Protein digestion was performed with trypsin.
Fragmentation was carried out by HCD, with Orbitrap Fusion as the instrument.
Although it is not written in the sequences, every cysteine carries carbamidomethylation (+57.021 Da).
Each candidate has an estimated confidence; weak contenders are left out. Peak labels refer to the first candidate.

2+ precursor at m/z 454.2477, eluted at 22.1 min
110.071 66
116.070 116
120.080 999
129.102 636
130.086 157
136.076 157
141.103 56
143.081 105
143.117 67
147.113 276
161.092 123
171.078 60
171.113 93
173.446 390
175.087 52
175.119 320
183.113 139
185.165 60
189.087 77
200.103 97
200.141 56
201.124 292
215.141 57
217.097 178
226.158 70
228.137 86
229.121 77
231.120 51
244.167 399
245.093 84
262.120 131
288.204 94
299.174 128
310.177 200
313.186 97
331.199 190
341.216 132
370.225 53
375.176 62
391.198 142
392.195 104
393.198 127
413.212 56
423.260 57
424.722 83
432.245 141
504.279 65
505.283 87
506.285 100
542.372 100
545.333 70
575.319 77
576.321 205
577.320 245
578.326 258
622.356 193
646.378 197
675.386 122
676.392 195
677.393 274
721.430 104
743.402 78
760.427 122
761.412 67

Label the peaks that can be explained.
147.113 → y(1) +K
244.167 → y(2) +P
331.199 → y(3) +S
432.245 → y(4) +T
545.333 → y(5) +L
646.378 → y(6) +T
760.427 → y(7) +N
262.120 → b(2) +FN
129.102 → y(1)-18
130.086 → y(1)-17
226.158 → y(2)-18
313.186 → y(3)-18
743.402 → y(7)-17
245.093 → b(2)-17
120.080 → imm. F

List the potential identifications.
FNTLTSPK
Assignment confidence: 99%

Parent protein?
Putative cysteine--tRNA ligase (HMPREF0397_0698, D5RBW3), residues 83 to 90.

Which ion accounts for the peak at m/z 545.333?
m/z 545.333 is due to y(5), that is, the last 5 residues (LTSPK), charge 1+.

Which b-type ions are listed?
b2.

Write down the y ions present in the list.
y1, y2, y3, y4, y5, y6 and y7.